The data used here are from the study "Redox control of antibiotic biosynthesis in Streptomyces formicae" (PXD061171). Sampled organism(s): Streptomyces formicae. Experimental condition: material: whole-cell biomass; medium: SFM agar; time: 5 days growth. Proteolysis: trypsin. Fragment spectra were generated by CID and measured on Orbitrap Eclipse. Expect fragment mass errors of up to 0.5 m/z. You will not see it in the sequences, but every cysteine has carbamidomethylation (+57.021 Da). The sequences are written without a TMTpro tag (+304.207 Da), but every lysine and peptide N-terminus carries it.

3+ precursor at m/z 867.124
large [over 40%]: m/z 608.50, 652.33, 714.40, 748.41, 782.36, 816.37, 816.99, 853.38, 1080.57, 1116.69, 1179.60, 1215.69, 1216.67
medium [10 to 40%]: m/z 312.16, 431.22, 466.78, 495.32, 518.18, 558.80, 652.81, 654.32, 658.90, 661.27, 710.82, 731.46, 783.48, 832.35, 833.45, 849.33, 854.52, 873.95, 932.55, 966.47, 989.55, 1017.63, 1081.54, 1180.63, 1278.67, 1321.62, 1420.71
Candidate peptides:
- VDTAGLAGCTAVVNLAGAGIGDHR [0.90]
Chemical formula: C103[13C]7H184N32[15N]2O36S
Calculated monoisotopic mass: 2598.3509 Da
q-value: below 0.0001
Protein match: Cell division inhibitor (KY5_2177, A0A291Q6S4)
Residues: 55-78
Order not fixed by the main ion series: V1-G5, C9-A11, G17-A18, G19-D22, H23-R24
Peaks accounted for: 312.16: y2, 654.32: y6, 782.36: y8, 853.38: y9, 966.47: y10, 1080.57: y11, 1179.60: y12, 1278.67: y13, 748.41: b5, 431.22: b6++, 932.55: b7, 466.78: b7++, 989.55: b8, 495.32: b8++, 1321.62: b11, 1420.71: b12, 710.82: b12++, 873.95: b15++, 783.48: y8 13C, 854.52: y9 13C, 1081.54: y11 13C, 1180.63: y12 13C